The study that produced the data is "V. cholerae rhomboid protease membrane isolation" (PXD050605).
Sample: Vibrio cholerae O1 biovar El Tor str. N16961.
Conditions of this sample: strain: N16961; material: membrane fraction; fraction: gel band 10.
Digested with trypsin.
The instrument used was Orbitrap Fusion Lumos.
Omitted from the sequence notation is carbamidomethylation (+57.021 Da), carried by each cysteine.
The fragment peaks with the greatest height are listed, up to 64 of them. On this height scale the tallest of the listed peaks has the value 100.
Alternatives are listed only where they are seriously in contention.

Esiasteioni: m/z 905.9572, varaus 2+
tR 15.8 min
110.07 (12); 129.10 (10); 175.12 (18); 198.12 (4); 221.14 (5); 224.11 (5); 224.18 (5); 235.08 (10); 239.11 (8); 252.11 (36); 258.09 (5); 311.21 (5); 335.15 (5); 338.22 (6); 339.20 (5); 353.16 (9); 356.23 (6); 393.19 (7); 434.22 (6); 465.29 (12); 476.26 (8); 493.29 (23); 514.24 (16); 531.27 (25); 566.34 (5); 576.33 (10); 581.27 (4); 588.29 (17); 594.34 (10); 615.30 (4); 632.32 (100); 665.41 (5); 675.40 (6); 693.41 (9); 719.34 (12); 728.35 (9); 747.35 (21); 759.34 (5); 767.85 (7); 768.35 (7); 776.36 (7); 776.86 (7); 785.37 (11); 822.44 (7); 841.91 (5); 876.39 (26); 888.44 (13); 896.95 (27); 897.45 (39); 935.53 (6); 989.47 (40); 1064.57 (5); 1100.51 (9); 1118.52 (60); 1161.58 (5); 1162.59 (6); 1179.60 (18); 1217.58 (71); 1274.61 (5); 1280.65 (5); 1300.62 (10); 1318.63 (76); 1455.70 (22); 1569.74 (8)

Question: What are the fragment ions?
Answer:
* 175.12 = y1+ +R
* 434.22 = y3+ +CV
* 531.27 = y4+ +P
* 632.32 = y5+ +T
* 747.35 = y6+ +D
* 876.39 = y7+ +E
* 989.47 = y8+ +L
* 1118.52 = y9+ +E
* 1217.58 = y10+ +V
* 1318.63 = y11+ +T
* 1455.70 = y12+ +H
* 728.35 = y12++
* 1569.74 = y13+ +N
* 785.37 = y13++
* 841.91 = y14++ +I
* 356.23 = b3+ +KIN
* 493.29 = b4+ +H
* 594.34 = b5+ +T
* 693.41 = b6+ +V
* 822.44 = b7+ +E
* 935.53 = b8+ +L
* 1064.57 = b9+ +E
* 1179.60 = b10+ +D
* 1280.65 = b11+ +T
* 514.24 = y4-NH3+
* 615.30 = y5-NH3+
* 1100.51 = y9-H2O+
* 1300.62 = y11-H2O+
* 719.34 = y12-H2O++
* 776.36 = y13-H2O++
* 776.86 = y13-NH3++
* 224.18 = b2-H2O+
* 338.22 = b3-H2O+
* 339.20 = b3-NH3+
* 476.26 = b4-NH3+
* 576.33 = b5-H2O+
* 675.40 = b6-H2O+
* 1161.58 = b10-H2O+
* 465.29 = a4+
* 566.34 = a5+
* 665.41 = a6+
* 896.95 = p-H2O++
* 897.45 = p-NH3++
* 224.11 = NH-CO internal
* 239.11 = HT internal
* 252.11 = NH internal
* 258.09 = PC internal
* 335.15 = NHT-H2O internal
* 353.16 = NHT internal
* 110.07 = Imm-H
* 1162.59 = b10-H2O+ isotope

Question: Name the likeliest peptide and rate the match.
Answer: KINHTVELEDTPCVR
Reliability: 99%

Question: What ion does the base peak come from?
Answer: At m/z 632.32: y5+, corresponding to the last 5 residues (TPCVR), charge 1+.